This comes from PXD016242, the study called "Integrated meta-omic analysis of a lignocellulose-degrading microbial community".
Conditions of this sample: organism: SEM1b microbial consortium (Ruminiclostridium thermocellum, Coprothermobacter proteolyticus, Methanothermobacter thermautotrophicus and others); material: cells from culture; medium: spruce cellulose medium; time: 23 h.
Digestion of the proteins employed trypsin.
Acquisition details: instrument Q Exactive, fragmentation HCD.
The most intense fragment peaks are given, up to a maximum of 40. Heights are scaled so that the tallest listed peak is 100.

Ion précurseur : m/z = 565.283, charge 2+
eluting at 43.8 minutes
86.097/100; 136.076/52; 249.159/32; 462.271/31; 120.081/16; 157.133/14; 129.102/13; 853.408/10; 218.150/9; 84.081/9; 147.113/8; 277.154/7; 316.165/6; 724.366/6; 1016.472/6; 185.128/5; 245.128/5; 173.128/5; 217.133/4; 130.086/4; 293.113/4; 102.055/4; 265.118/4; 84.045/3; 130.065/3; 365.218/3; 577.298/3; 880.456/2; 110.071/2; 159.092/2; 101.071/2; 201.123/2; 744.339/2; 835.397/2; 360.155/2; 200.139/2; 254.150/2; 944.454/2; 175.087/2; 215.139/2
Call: IYEFDPFAK
Estimated confidence: 99%
Other candidates: none
Modified residues: none
Formula: C56H76N10O15
Intensity explained: 89%
Bonds covered: 8 of 8
Observed mass: 1128.551 Da
Fragment assignments:
147.113  y1
218.150  y2
365.218  y3
462.271  y4
577.298  y5
724.366  y6
853.408  y7
1016.472  y8
277.154  b2
129.102  y1-H2O
130.086  y1-NH3
200.139  y2-H2O
201.123  y2-NH3
835.397  y7-H2O
249.159  a2
217.133  int PF-CO
245.128  int PF
265.118  int YE-CO
293.113  int YE
316.165  int PFA
360.155  int FDP
84.045  imm(E-H2O)
84.081  imm(K-NH3)
86.097  imm(L/I)
102.055  imm(E)
120.081  imm(F)
136.076  imm(Y)